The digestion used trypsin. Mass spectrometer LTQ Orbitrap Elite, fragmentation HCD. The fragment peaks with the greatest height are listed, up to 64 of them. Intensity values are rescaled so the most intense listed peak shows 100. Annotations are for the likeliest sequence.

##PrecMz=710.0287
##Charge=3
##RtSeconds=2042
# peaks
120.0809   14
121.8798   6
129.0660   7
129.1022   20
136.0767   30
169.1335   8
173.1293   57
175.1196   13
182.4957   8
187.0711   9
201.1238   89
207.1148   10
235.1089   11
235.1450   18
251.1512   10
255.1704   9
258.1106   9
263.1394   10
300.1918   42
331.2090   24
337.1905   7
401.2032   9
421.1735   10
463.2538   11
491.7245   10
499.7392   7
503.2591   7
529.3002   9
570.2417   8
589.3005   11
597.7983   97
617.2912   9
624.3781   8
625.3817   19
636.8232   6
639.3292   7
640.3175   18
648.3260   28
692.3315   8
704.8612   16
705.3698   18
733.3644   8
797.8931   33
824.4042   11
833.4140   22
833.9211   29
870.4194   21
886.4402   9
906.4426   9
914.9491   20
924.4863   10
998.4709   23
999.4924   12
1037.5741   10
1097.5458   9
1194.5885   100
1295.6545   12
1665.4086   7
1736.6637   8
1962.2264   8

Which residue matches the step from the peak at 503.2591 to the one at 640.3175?
A gap of 137.0584 fits histidine (H), residue mass 137.0589.

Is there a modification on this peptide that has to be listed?
None to report.

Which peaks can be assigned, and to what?
175.1196 = y(1) +R, 331.2090 = y(3) +GV, 503.2591 = y(5) +GD, 640.3175 = y(6) +H, 870.4194 = y(8) +TE, 998.4709 = y(9) +Q, 499.7392 = y(9)++, 1097.5458 = y(10) +V, 1194.5885 = y(11) +P, 597.7983 = y(11)++, 1295.6545 = y(12) +T, 648.3260 = y(12)++, 704.8612 = y(13)++ +L, 797.8931 = y(15)++ +GE, 833.4140 = y(16)++ +A, 914.9491 = y(17)++ +Y, 201.1238 = b(2) +SL, 300.1918 = b(3) +V, 463.2538 = b(4) +Y, 824.4042 = y(16)-H2O++, 906.4426 = y(17)-NH3++, 173.1293 = a(2), 129.0660 = internal AG, 187.0711 = internal GE, 207.1148 = internal YA-CO, 235.1089 = internal YA, 235.1450 = internal VY-CO, 258.1106 = internal AGE, 263.1394 = internal VY, 401.2032 = internal GELT, 421.1735 = internal YAGE, 136.0767 = Y immonium, 833.9211 = y(16)++ 13C

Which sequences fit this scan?
SLVYAGELTPVQTEHGDGVR (99%)

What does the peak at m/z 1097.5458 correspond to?
It is y(10) at m/z 1097.5458: the last 10 residues (VQTEHGDGVR), charge 1+.

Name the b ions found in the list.
b2, b3 and b4.

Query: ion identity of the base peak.
Assignment for m/z 1194.5885: y(11), i.e. the last 11 residues (PVQTEHGDGVR), charge 1+.